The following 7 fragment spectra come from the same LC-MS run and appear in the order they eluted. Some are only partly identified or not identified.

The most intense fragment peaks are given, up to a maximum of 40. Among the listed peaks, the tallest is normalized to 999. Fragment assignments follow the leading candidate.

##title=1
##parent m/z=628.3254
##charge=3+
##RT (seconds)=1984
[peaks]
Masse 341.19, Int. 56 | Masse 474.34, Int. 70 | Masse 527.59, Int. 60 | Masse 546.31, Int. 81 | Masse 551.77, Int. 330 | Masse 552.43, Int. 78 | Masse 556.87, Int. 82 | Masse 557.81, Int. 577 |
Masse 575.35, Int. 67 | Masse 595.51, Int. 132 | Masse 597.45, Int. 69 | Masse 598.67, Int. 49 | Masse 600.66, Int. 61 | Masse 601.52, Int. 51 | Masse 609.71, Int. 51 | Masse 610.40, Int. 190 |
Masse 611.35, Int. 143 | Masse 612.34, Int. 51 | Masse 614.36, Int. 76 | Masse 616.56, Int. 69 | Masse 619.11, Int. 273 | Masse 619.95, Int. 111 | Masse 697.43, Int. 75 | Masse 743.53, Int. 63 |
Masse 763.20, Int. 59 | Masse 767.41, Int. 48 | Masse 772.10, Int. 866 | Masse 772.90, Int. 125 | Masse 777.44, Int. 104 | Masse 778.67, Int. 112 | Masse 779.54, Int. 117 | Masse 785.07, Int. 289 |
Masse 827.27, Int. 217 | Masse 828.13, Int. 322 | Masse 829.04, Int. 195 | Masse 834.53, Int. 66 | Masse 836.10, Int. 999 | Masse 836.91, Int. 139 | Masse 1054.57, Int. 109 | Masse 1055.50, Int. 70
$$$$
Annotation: 474.34 (y4), 575.35 (y5 +T), 552.43 (y10++), 600.66 (y11++ +P), 743.53 (y13++ +ER), 772.10 (y14++ +G), 836.10 (y15++ +Q), 557.81 (y15+++), 595.51 (y16+++ +L), 341.19 (b3 +VLQ), 597.45 (b11++)
Potential peptides:
- VLQGERPLANDN(deam)TELGR, weak, 60%
- VLQGERPLAN(deam)DNTELGR, very weak, 35%
Too few site-determining ions to place the modification firmly.

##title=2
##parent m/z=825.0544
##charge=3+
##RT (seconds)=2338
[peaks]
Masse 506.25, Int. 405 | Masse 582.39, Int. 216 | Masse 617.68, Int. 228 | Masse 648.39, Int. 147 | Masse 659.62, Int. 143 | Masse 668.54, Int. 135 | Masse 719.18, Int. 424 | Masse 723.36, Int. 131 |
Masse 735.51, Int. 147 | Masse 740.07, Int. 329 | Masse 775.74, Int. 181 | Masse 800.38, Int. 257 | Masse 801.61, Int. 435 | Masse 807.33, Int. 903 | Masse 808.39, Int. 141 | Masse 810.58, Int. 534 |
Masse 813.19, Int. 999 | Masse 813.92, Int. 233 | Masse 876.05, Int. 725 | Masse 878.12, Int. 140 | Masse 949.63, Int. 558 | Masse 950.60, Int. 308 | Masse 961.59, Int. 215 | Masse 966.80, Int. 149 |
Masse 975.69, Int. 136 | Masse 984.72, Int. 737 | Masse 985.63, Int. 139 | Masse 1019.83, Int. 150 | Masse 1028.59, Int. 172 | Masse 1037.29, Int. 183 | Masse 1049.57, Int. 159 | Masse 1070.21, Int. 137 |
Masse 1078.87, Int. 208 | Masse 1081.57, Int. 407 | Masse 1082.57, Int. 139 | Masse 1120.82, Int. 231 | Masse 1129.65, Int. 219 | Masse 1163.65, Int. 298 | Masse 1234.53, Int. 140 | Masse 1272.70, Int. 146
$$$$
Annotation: 506.25 (y4), 961.59 (y8), 1163.65 (y10 +N(deam)S), 582.39 (y10++), 1234.53 (y11 +A), 617.68 (y11++), 668.54 (y12++ +T), 775.74 (y14++ +NT), 876.05 (y16++ +LS), 949.63 (y17++ +F), 1028.59 (y19++ +SA), 1078.87 (y20++ +T), 1129.65 (y21++ +T), 723.36 (b7), 1037.29 (b10 +LSN), 813.92 (b16++), 878.12 (b17++ +Q), 984.72 (b19++ +NV), 1070.21 (y20-H2O++), 719.18 (y6 or y13++)
Potential peptides:
- NTTTSAFLSNTTAN(deam)SNQNVETTR, weak, 50%
- NTTTSAFLSNTTANSN(deam)QNVETTR, very weak, 35%
- NTTTSAFLSNTTANSNQ(deam)NVETTR, very weak, 5%
Too few site-determining ions to place the modification firmly.

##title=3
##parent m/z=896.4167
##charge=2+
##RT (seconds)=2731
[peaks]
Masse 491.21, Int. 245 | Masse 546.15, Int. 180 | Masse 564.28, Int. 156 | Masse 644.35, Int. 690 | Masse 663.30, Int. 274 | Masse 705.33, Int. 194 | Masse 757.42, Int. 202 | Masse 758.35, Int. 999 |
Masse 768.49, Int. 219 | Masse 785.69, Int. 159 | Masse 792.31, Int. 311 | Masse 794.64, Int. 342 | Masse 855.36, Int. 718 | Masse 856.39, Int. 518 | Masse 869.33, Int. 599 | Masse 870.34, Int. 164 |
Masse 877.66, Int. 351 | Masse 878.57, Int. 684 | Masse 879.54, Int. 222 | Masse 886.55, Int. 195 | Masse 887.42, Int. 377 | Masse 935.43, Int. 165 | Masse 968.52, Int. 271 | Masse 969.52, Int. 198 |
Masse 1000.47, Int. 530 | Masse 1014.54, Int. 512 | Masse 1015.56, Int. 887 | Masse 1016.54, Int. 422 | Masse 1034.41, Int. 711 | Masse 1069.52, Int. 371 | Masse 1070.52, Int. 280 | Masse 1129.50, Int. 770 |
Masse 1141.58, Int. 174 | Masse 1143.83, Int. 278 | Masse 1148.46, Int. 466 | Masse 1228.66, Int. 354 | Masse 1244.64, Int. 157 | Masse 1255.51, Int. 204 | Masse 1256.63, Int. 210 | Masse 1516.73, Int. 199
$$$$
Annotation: 644.35 (y6), 758.35 (y7 +N), 1000.47 (y9 +IE), 1129.50 (y10 +E), 1228.66 (y11 +V), 564.28 (b5), 663.30 (b6 +V), 792.31 (b7 +E), 1034.41 (b9 +IE), 1148.46 (b10 +N), 1516.73 (b14), 546.15 (b5-H2O)
Potential peptides:
- GDVYEVEIENPN(deam)GVEK, strong, 85%

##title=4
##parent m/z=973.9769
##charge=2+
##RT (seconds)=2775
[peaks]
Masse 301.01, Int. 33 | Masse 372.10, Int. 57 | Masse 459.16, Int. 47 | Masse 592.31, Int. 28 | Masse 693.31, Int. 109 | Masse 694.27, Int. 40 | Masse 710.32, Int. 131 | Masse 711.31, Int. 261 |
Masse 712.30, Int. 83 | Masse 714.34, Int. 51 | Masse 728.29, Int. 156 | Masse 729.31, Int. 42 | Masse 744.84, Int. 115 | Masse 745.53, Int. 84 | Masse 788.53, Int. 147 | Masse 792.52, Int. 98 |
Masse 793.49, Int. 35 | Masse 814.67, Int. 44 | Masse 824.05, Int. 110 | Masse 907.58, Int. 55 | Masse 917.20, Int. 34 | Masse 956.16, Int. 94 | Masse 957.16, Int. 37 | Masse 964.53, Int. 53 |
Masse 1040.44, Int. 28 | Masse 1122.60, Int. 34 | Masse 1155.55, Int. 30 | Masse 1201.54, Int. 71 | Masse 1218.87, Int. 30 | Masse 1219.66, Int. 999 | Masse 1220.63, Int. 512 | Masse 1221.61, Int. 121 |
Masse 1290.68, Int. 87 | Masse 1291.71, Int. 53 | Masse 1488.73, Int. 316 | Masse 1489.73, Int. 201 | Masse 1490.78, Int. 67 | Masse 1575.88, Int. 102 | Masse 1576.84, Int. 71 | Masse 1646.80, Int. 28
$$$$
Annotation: 592.31 (y6), 792.52 (y8 +SI), 907.58 (y9 +N(deam)), 964.53 (y10 +G), 1122.60 (y12 +GT), 1219.66 (y13 +P), 1290.68 (y14 +A), 1488.73 (y16 +PT), 744.84 (y16++), 1575.88 (y17 +S), 788.53 (y17++), 1646.80 (y18 +A), 824.05 (y18++), 917.20 (y19++ +W), 301.01 (b2 +NW), 372.10 (b3 +A), 459.16 (b4 +S), 728.29 (b7 +PTA), 1040.44 (b11), 1155.55 (b12 +N(deam)), 1201.54 (y13-H2O), 710.32 (b7-H2O), 711.31 (b7-NH3), 712.30 (b7-NH3 isotope), 729.31 (b7 isotope), 793.49 (y8 isotope), 1220.63 (y13 isotope), 1291.71 (y14 isotope), 1489.73 (y16 isotope), 1576.84 (y17 isotope)
Potential peptides:
- NWASPTAPGTGN(deam)SITSVTGK, very strong, 98%

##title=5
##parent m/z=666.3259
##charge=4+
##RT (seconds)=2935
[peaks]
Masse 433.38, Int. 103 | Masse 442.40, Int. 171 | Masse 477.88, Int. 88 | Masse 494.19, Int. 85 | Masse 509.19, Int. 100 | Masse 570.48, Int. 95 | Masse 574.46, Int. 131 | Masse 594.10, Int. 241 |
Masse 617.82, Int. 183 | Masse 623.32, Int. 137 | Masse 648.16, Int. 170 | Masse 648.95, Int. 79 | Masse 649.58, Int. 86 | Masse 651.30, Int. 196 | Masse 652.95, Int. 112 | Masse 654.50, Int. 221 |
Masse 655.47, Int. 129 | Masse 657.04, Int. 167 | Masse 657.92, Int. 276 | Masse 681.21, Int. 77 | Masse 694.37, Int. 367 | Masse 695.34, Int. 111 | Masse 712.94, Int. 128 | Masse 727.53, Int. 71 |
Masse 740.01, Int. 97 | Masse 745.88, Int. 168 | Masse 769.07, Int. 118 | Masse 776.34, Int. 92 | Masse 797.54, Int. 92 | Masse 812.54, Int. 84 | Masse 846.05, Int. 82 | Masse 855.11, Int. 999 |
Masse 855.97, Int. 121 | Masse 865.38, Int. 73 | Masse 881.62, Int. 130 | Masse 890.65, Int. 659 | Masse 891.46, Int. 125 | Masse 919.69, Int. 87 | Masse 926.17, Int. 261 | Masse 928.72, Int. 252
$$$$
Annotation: 494.19 (y4), 623.32 (y5 +E), 694.37 (y6 +A), 654.50 (y12++), 769.07 (y14++ +DN), 797.54 (y15++ +G), 855.11 (y16++ +N(deam)), 890.65 (y17++ +A), 926.17 (y18++ +A), 812.54 (b8), 928.72 (b19++), 509.19 (b5-H2O), 681.21 (b7-H2O), 865.38 (b9-H2O), 695.34 (y6 isotope)
Potential peptides:
- EVAQVATIAAN(deam)GDNKIGSDIAEAM(ox)EK, strong, 85%
- EVAQVATIAANGDN(deam)KIGSDIAEAM(ox)EK, very weak, 10%
Too few site-determining ions to place the modification firmly.

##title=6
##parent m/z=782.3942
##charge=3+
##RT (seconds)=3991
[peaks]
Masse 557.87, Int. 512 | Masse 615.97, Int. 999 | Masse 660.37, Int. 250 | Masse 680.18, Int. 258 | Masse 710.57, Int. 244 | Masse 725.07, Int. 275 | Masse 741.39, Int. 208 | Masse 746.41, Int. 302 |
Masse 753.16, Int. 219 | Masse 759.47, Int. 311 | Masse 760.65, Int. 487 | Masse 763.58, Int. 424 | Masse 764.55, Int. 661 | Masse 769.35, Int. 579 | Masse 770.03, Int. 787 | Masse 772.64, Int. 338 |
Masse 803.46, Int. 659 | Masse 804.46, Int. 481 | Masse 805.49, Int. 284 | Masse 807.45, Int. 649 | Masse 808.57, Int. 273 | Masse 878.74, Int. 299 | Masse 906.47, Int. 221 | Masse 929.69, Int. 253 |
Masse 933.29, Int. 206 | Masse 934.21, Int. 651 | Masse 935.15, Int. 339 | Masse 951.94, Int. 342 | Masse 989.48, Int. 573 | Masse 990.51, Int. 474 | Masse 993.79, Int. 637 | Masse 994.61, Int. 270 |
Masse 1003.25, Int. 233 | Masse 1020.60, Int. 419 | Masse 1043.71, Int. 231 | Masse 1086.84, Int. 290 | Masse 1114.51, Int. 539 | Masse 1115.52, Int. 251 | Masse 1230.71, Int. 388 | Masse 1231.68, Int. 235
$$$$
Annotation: 660.37 (y6), 807.45 (y7 +F), 906.47 (y8 +V), 1020.60 (y9 +N), 1230.71 (y11 +PL), 615.97 (y11++), 710.57 (b7), 1114.51 (b11), 557.87 (b11++), 769.35 (b15++), 878.74 (b17++ +FA), 808.57 (y7 isotope), 1115.52 (b11 isotope), 1231.68 (y11 isotope)
Potential peptides:
- MGHALTVAM(ox)ADPLNVFAIDDVK via the M+1 peak, moderate, 65%
- M(ox)GHALTVAMADPLNVFAIDDVK via the M+1 peak, very weak, 25%
Too few site-determining ions to place the modification firmly.

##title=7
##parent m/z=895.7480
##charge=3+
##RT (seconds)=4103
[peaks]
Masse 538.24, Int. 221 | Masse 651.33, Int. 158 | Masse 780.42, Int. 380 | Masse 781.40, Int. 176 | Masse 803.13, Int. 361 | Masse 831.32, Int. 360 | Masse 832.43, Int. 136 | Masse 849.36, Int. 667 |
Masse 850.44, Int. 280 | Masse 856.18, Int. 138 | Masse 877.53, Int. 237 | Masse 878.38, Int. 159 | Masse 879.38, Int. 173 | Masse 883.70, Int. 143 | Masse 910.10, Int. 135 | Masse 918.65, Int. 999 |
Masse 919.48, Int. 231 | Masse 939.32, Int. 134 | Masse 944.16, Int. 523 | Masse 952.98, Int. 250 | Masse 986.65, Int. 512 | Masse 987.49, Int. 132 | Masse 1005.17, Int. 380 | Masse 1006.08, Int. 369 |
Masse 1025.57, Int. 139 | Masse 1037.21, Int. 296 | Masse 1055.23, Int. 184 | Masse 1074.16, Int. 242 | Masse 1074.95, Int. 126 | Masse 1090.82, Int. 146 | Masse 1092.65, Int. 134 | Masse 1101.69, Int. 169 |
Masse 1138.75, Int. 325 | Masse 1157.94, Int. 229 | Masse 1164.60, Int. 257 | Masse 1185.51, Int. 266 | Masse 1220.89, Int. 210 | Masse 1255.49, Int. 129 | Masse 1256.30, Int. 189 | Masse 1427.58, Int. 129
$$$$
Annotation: 538.24 (y4), 651.33 (y5 +L), 780.42 (y6 +E), 879.38 (y7 +V), 918.65 (y15++), 1025.57 (y17++ +TL), 849.36 (b8), 952.98 (b17++), 1074.16 (b19++ +EL), 1138.75 (b20++ +E), 831.32 (b8-H2O), 944.16 (b17-H2O++), 1255.49 (b22++ or y10-NH3), 781.40 (y6 isotope), 832.43 (b8-H2O isotope), 850.44 (b8 isotope)
Potential peptides:
- EGYGEVTLPYDSTYETVELEYAR via the M+1 peak, strong, 90%

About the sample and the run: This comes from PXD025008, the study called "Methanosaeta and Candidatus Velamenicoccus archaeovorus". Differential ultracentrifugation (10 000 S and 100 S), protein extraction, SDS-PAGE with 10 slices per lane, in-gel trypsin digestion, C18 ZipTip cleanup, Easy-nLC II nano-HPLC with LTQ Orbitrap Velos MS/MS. Sample details: run type: fraction series; organism: Methanosaeta and Candidatus Velamenicoccus archaeovorus (enrichment culture); material: cells; medium: methanogenic medium with limonene as carbon source; extract: 10 000 S pellet (10kS cells); fraction: gel slice 04. Digested with trypsin. These are CID spectra acquired on LTQ Orbitrap Velos. Fragment m/z values are accurate only to about 0.5.